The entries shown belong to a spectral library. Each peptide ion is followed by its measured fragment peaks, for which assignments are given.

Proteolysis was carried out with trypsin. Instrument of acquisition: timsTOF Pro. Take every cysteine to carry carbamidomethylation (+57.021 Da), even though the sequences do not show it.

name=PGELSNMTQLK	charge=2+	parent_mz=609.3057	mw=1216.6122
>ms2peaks
247.1393		10
329.1266		11
355.1228		25
371.0627		13
382.1501		9
383.1143		11
383.1985		11
413.0747		11
433.3298		11
441.0678		12
443.2313		12
452.2467		10
467.7443		10 "y8(2+)"
474.7287		10
486.1619		10
502.1860		9
509.1592		12
512.1523		15
513.7227		9
516.1697		10
516.7460		9
516.7570		10
527.2089		11
555.7286		16
556.0900		9
558.2510		15
575.2368		10
580.2292		26
583.7461		10
587.2389		22
587.2619		15
591.3012		12
598.2756		14 "b6"
600.3423		10
601.2260		9
601.7307		12
606.9972		13
620.3359		13 "y5"
663.2731		12
675.2956		11
701.3191		14
708.3826		10
711.2499		10
728.2719		11
734.3785		20 "y6"
736.3762		11
743.3774		10
761.3892		100
783.3137		12
788.2892		9
798.4029		10
804.3630		14
821.4058		92 "y7"
822.4319		13
837.4270		37
853.3134		11
874.3904		13
934.4974		23 "y8"
949.4525		19
950.4724		10
1063.5305		10 "y9"
1064.5396		28
1120.5569		48 "y10"
1123.5551		10
How sure: 99%